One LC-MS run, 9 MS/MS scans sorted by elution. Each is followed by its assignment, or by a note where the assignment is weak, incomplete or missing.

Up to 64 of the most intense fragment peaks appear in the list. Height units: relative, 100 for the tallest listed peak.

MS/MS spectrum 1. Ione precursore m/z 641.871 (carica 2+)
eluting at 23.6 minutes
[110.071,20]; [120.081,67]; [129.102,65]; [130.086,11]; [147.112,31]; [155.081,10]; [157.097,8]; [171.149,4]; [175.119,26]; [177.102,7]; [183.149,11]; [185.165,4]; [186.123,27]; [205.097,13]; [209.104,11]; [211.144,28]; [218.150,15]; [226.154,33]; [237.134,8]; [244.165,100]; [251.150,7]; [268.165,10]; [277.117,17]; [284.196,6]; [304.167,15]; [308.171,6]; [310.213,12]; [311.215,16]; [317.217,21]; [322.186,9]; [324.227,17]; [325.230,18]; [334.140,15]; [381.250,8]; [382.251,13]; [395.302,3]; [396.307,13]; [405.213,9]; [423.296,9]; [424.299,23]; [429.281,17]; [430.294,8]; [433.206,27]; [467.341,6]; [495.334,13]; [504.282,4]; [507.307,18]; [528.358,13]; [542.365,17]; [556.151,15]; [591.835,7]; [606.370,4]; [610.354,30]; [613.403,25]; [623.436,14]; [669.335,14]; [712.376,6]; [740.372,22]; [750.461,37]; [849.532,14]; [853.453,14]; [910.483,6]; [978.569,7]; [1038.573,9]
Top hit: VGFEVHAIGKPK as its M+1 isotope
ID confidence: 99%
PTMs: none
Theoretical neutral mass: 1280.7241 Da
Backbone bonds with an ion: 11 of 11
Protein: UDP-glucose 6-dehydrogenase (PCOR1329_LOCUS30423, A0ABN9SKV3)
Marked peaks: Imm-H (110.07), Imm-F (120.08), a2 (129.10), y1-NH3 (130.09), y1 (147.11), b2 (157.10), int. GF-CO (177.10), int. GK (186.12), int. GF (205.10), int. HA (209.10), y2-H2O (226.15), int. VH (237.13), y2 (244.17), int. FE (277.12), b3 (304.17), int. VHA (308.17), int. HAI (322.19), int. GFE (334.14), a4 (405.21), y4 (429.28), b4 (433.21), y5 (542.37), y11(2+) (591.84), y6 (613.40), b6 (669.34), a7 (712.38), b7 (740.37), y7 (750.46), y8 (849.53), b8 (853.45), b9 (910.48), y9 (978.57), b10 (1038.57)

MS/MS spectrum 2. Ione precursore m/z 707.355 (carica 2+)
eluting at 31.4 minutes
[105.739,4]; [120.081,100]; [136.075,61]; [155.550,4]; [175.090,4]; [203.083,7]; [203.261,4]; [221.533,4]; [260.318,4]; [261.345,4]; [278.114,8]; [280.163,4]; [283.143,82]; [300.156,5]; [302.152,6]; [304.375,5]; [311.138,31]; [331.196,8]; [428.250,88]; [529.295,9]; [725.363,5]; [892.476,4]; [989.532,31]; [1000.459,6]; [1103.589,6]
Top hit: FYNPSLYTPP(+15.99)AK
ID confidence: 65%
Lower-ranked matches: FYNPSLYTP(+15.99)PAK (prob. 5%)
Marked peaks, taking the likeliest candidate: Imm-F (120.08), Imm-Y (136.08), int. YN (278.11), a2 (283.14), b2 (311.14), y3 (331.20), y4 (428.25), y5 (529.30), y8 (892.48), y9 (989.53), y10 (1103.59)

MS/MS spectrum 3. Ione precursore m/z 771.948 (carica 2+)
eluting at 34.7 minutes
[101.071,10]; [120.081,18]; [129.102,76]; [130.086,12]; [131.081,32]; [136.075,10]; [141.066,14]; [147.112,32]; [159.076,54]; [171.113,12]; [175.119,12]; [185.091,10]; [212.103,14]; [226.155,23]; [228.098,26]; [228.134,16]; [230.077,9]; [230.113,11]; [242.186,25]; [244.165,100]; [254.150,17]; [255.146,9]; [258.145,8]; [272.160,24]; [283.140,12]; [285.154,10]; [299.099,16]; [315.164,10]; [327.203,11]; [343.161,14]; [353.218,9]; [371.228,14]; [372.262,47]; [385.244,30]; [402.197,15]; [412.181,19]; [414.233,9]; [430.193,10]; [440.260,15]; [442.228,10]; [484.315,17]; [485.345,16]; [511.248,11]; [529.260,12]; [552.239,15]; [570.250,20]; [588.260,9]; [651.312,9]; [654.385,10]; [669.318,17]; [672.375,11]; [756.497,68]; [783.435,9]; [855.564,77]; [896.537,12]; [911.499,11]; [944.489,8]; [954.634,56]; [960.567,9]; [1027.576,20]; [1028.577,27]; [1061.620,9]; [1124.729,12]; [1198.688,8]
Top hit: GTSDGGLVVGTIIKPK as its M+1 isotope
ID confidence: 99%
PTMs: none
Theoretical neutral mass: 1540.8825 Da
Backbone bonds with an ion: 9 of 15
Protein: ribulose-bisphosphate carboxylase (rbcL, U3NM23)
Marked peaks: y1-H2O (129.10), y1-NH3 (130.09), a2 (131.08), b2-H2O (141.07), y1 (147.11), b2 (159.08), int. GL (171.11), y2-H2O (226.16), b3-H2O (228.10), int. GGL (228.13), int. DGG (230.08), int. IK (242.19), y2 (244.17), int. GTI-H2O (254.15), int. VGT (258.15), int. GTI (272.16), int. GGLV (327.20), int. DGGL (343.16), int. VGTI (371.23), y3 (372.26), int. GTII (385.24), y4 (485.35), b7-H2O (570.25), b7 (588.26), b8-H2O (669.32), y7 (756.50), y8 (855.56), y9 (954.63), y11 (1124.73)

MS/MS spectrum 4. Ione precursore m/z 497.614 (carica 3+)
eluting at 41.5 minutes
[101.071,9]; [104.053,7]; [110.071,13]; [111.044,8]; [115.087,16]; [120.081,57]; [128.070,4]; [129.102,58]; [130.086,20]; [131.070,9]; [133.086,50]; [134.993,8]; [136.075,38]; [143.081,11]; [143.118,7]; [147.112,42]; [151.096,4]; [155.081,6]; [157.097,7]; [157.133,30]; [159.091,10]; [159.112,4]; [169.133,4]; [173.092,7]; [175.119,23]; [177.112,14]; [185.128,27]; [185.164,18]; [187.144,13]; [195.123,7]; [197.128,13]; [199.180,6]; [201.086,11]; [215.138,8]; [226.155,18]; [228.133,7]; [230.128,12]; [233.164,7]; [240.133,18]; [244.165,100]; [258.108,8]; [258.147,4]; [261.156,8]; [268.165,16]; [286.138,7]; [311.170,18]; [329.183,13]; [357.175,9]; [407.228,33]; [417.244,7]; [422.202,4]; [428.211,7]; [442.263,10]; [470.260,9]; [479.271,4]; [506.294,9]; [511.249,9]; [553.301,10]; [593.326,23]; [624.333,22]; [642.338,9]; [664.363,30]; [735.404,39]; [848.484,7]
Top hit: IAEGVATLAASVYPK as its M+1 isotope
ID confidence: 99%
PTMs: none
Theoretical neutral mass: 1488.8188 Da
Backbone bonds with an ion: 10 of 14
Marked peaks: int. AA-CO (115.09), y1-H2O (129.10), y1-NH3 (130.09), Imm-Y (136.08), int. AA (143.08), y1 (147.11), int. AT-H2O (155.08), int. GV (157.10), a2 (157.13), int. AT (173.09), b2 (185.13), int. TL-CO (187.14), int. TL-H2O (197.13), int. AE (201.09), int. TL (215.14), y2-H2O (226.16), int. GVA (228.13), y2 (244.17), int. AEG (258.11), int. EGV (286.14), int. GVAT (329.18), int. AEGV (357.18), y3 (407.23), a5 (442.26), b5 (470.26), y4 (506.29), y5 (593.33), b7-H2O (624.33), b7 (642.34), y6 (664.36), y7 (735.40), y8 (848.48)

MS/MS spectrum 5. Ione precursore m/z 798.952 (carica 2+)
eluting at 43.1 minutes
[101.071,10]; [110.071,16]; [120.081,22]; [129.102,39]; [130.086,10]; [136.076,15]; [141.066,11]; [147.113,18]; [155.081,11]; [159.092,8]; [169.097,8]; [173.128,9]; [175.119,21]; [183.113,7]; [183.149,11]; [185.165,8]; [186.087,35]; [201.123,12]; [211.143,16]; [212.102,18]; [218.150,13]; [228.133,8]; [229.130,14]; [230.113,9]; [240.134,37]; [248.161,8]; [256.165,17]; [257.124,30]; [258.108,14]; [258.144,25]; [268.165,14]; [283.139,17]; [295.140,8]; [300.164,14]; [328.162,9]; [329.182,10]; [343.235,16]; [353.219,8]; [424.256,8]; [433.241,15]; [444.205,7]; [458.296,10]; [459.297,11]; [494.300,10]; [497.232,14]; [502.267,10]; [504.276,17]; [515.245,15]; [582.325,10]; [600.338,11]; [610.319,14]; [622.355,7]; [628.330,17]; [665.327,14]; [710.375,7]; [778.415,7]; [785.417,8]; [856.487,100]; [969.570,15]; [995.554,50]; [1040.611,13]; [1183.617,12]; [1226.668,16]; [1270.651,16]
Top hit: unknown

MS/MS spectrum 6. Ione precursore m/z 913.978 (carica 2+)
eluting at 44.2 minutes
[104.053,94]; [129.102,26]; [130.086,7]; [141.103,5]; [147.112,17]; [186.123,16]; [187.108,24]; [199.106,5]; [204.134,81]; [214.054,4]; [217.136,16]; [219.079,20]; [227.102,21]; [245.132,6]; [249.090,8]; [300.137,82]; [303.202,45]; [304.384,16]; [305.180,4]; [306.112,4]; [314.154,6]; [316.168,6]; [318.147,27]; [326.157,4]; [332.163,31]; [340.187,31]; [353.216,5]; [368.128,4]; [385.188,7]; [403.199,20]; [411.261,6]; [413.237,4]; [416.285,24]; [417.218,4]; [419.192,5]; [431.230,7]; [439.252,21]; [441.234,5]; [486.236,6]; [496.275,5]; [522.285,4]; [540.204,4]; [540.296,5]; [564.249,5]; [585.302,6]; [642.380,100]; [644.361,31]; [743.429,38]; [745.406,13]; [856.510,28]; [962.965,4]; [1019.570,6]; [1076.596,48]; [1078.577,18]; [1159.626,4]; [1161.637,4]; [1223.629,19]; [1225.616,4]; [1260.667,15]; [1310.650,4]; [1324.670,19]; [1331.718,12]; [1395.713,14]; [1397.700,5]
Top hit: VSMLATM(+15.99)GYITPELVGK as its M+1 isotope
ID confidence: 99%
PTMs: oxidation on M7
Theoretical neutral mass: 1824.9365 Da
Backbone bonds with an ion: 14 of 16
Marked peaks: Imm-M (104.05), y1-H2O (129.10), y1-NH3 (130.09), y1 (147.11), y2-H2O (186.12), b2 (187.11), int. TP (199.11), y2 (204.13), int. ML-CO (217.14), int. SM (219.08), int. PE (227.10), int. ML (245.13), int. TM(+15.99) (249.09), b3-H2O (300.14), y3 (303.20), int. TM(+15.99)G (306.11), int. SML-H2O (314.15), int. MLA (316.17), b3 (318.15), int. SML (332.16), int. PEL (340.19), int. M(+15.99)GY (368.13), int. SMLA (403.20), y4 (416.29), b4 (431.23), int. PELV (439.25), int. ITPE (441.23), int. PELVG (496.28), b6-H2O (585.30), y6 (642.38), y7 (743.43), y8 (856.51), y9 (1019.57), y10 (1076.60), y11-CH4SO (1159.63), y11 (1223.63), y12 (1324.67), y13-CH4SO (1331.72), y13 (1395.71)

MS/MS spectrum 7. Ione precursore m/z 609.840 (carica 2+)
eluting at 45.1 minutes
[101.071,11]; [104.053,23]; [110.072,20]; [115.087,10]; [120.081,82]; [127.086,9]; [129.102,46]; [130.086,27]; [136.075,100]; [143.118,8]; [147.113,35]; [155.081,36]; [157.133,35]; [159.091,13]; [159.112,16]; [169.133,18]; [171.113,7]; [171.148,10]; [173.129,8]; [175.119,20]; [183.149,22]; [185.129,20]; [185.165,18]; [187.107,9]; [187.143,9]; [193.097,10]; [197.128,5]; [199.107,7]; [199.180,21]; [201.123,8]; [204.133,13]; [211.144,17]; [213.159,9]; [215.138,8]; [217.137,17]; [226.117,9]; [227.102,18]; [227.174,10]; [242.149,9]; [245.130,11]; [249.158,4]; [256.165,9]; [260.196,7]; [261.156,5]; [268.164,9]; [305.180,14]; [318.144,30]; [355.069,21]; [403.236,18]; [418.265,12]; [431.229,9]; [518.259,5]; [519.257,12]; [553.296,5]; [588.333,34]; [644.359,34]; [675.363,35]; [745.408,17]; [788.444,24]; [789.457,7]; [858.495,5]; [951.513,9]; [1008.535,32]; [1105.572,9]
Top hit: LPGYLSP(+15.99)SAGLK
ID confidence: 35%
Lower-ranked matches: LPGYLSP(+15.99)SAGIK (prob. 35%)
Marked peaks, taking the likeliest candidate: y1-H2O (129.10), y1-NH3 (130.09), Imm-Y (136.08), y1 (147.11), a2 (183.15), b2 (211.14), int. AGL (242.15), y2 (260.20), b3 (268.16), int. PGY (318.14), a4 (403.24), b4 (431.23), int. PGYLS (518.26), y11(2+) (553.30), y6 (588.33), y7 (675.36), y8 (788.44), y9 (951.51), y10 (1008.54), y11 (1105.57)

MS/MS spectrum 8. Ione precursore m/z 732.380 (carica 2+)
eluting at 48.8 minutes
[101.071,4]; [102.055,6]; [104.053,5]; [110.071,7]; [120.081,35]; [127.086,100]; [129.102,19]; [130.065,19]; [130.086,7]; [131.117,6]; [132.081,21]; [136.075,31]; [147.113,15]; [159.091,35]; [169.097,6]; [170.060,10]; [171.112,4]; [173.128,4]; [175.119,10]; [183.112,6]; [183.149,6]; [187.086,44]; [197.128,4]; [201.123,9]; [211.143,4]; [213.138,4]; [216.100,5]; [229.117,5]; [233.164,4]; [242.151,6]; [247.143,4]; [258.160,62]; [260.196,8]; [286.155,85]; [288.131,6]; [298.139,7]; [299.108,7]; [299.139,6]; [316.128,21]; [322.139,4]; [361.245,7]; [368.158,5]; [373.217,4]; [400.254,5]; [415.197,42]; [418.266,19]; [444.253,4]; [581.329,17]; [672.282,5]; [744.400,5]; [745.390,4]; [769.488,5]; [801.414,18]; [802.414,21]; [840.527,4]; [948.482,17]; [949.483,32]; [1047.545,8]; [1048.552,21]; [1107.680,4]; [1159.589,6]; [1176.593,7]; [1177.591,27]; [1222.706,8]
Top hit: VWEVFGYYGTIK as its M+2 isotope
ID confidence: 99%
PTMs: none
Theoretical neutral mass: 1460.7340 Da
Backbone bonds with an ion: 9 of 11
Protein: Uncharacterized protein (PCOR1329_LOCUS35088, A0ABN9T482)
Marked peaks: Imm-E (102.06), Imm-F (120.08), y1-H2O (129.10), y1-NH3 (130.09), Imm-Y (136.08), y1 (147.11), Imm-W (159.09), int. EV-CO (201.12), int. EV (229.12), int. VF (247.14), a2 (258.16), y2 (260.20), b2 (286.16), int. WE (316.13), int. YGT (322.14), y3 (361.25), int. FGY (368.16), y4-H2O (400.25), b3 (415.20), y4 (418.27), y5 (581.33), y7 (801.41), y7 iso1 (802.41), y8 (948.48), y8 iso1 (949.48), y9 (1047.55), y9 iso1 (1048.55), y10 (1176.59), y10 iso1 (1177.59)

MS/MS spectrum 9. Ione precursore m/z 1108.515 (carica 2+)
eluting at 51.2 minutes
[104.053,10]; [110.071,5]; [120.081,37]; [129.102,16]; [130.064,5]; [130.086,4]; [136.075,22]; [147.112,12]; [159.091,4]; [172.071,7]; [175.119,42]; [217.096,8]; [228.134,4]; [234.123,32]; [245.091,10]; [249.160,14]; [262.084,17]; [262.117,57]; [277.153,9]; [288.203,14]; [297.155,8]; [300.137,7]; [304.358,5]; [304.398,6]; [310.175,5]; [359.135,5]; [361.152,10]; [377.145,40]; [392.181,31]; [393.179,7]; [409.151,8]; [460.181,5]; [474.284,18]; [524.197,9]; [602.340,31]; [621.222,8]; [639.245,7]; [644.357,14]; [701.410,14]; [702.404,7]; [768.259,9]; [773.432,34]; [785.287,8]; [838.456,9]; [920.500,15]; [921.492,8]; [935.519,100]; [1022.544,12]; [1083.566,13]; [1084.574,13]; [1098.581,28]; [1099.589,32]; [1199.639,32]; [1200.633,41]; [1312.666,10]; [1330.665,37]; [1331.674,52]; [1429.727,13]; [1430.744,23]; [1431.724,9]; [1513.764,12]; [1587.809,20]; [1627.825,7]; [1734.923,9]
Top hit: NFDFNM(+15.99)VMTYPHVQWLR as its M+2 isotope
ID confidence: 95%
PTMs: oxidation on M6
Theoretical neutral mass: 2213.0187 Da
Backbone bonds with an ion: 13 of 16
Protein: Rieske domain-containing protein (PCOR1329_LOCUS5111, A0ABN9PUA5)
Marked peaks: Imm-M (104.05), Imm-H (110.07), Imm-F (120.08), Imm-Y (136.08), Imm-W (159.09), y1 (175.12), int. VQ (228.13), a2 (234.12), b2-NH3 (245.09), int. NM(+15.99) (262.08), b2 (262.12), y2 (288.20), b3-H2O (359.14), int. NM(+15.99)V (361.15), b3 (377.15), int. FNM(+15.99) (409.15), y3 (474.28), y4 (602.34), b5-NH3 (621.22), y5 (701.41), b6-NH3 (768.26), b6 (785.29), y6 (838.46), y7 (935.52), y8 (1098.58), y8 iso1 (1099.59), y9 (1199.64), y9 iso1 (1200.63), y10-H2O (1312.67), y10 (1330.67), y10 iso1 (1331.67), y11 (1429.73)

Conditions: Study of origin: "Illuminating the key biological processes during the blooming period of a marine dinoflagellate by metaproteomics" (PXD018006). Source organism: Prorocentrum donghaiense. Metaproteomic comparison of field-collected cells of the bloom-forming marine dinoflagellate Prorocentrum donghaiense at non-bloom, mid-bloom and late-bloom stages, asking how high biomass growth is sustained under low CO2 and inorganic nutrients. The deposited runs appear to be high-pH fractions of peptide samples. Sample details: material: cells (field phytoplankton); setting: coastal sea, dinoflagellate bloom area; extract: tryptic peptides, high-pH reversed-phase fraction. The protease used was trypsin. Mass spectrometer: Q Exactive HF. Fragmentation method: HCD.